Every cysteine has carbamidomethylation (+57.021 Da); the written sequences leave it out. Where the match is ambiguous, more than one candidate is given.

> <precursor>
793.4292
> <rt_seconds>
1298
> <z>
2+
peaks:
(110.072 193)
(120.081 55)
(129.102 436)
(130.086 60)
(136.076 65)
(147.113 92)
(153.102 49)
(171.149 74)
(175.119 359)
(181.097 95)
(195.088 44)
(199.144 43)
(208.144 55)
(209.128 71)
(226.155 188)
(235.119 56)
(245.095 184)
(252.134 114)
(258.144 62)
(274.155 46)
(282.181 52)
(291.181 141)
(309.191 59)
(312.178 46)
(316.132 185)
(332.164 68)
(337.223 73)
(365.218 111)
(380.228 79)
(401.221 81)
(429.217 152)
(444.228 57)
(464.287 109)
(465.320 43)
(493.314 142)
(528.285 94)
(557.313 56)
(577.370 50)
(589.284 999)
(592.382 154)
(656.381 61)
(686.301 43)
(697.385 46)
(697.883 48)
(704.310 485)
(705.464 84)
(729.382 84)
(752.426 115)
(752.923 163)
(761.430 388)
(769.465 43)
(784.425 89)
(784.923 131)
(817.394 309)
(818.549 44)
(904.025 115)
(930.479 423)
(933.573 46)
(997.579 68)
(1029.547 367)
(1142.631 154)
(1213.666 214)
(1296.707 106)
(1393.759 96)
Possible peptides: {"KPM[Oxidation]ALVILDGYGHR": "99%"}
PTMs: oxidation on M3
Formula: C71H116N20O19S
Mass error: -0.5 ppm
Explained intensity: 75%
Backbone bonds with an ion: 11 of 13
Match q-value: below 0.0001
Protein: 2,3-bisphosphoglycerate-independent phosphoglycerate mutase (gpmI, B6EHF5)
Position in protein: 11-24
Observed mass: 1584.844 Da
Fragment assignments: immonium H (110.072) | immonium Y (136.076) | y1 (175.119) | int(GH) (195.088) | b2-H2O (208.144) | b2-NH3 (209.128) | b2 (226.155) | int(PM[Oxidation]) (245.095) | b3-CH4SO (309.191) | y2 (312.178) | int(PM[Oxidation]A) (316.132) | int(M[Oxidation]AL) (332.164) | b4-CH4SO (380.228) | int(PM[Oxidation]AL) (429.217) | b4 (444.228) | b5-CH4SO (493.314) | int(PM[Oxidation]ALV) (528.285) | b5 (557.313) | y5 (589.284) | b6-CH4SO (592.382) | b6 (656.381) | y6-H2O (686.301) | y13-CH4SO++ (697.385) | y13-CH4SO++ isotope (697.883) | y6 (704.310) | b7-CH4SO (705.464) | y13++ (729.382) | precursor-CH4SO++ (761.430) | b7 (769.465) | precursor-H2O++ (784.425) | precursor-NH3++ (784.923) | y7 (817.394) | b8-CH4SO (818.549) | y8 (930.479) | b9-CH4SO (933.573) | b9 (997.579) | y9 (1029.547) | y10 (1142.631) | y11 (1213.666) | y12-CH4SO (1296.707) | y13-CH4SO (1393.759)

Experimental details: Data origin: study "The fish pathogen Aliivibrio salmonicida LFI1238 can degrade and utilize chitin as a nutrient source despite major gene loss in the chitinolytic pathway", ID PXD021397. Derived from Aliivibrio salmonicida LFI1238. Experimental condition: strain: LFI1238; medium: minimal medium with 1% beta-chitin as sole carbon source; time: mid-exponential phase. enzyme=trypsin. The measurements used Q Exactive as the mass spectrometer and HCD for fragmentation.